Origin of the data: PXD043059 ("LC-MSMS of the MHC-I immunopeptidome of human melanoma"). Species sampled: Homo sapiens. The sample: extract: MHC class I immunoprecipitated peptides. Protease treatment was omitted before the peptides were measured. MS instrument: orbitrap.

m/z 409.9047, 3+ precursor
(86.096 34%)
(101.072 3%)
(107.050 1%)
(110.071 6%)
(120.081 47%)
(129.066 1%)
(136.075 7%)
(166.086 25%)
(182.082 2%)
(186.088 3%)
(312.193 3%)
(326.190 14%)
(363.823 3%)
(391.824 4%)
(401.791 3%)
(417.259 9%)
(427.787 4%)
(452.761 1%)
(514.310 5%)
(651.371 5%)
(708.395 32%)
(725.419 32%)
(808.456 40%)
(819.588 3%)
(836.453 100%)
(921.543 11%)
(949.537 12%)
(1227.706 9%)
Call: RFLPHGQLLF (prob. 99%)
Modifications: none | Bond coverage: 7 of 9 | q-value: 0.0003 | Source protein: AP-5 complex subunit sigma-1 (AP5S1, Q9NUS5) | Location: 172-181 | Taxon: Homo sapiens | Stretches of unproven order: R1-L3
Fragment ions:
* 836.453 = b7
* 120.081 = immonium F
* 808.456 = a7
* 86.096 = immonium L/I
* 708.395 = b6
* 166.086 = y1
* 326.190 = b5(2+)
* 949.537 = b8
* 921.543 = a8
* 1227.706 = precursor
* 417.259 = b3
* 110.071 = immonium H
* 651.371 = b5
* 514.310 = b4
* 101.072 = immonium Q
* 186.088 = int(GQ)